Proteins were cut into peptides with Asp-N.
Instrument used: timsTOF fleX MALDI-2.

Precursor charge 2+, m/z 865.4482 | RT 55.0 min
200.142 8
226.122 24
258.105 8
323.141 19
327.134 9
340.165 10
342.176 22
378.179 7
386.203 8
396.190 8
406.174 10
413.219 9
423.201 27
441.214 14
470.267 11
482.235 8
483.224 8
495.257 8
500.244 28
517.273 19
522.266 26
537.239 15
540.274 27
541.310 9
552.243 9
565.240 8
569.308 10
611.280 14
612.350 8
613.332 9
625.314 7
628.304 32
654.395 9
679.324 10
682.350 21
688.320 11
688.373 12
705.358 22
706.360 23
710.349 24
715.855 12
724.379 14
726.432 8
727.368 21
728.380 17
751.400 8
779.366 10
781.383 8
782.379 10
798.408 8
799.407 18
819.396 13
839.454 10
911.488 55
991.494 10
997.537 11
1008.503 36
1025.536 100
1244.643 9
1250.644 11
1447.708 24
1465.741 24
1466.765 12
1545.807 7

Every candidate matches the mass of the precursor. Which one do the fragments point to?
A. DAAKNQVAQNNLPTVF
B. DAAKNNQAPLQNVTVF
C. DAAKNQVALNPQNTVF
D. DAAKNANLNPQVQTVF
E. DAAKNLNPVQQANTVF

C
The number of matched b and y ions is 7 for A, 4 for B, 12 for C, 5 for D and 7 for E.

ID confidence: 99%
Marked peaks: y6 705.358; y7 819.396; b3 258.105; b4 386.203; b5 500.244; b6 628.304; b7 727.368; b8 798.408; b9 911.488; b10 1025.536; b12 1250.644; b14 1465.741; y6-NH3 688.320; y13-NH3(2+) 728.380; b5-H2O 482.235; b5-NH3 483.224; b6-NH3 611.280; b7-NH3 710.349; b8-NH3 781.383; b10-NH3 1008.503; b14-H2O 1447.708; a10 997.537; NQV internal 342.176; KNQV internal 470.267; PQNTV internal 540.274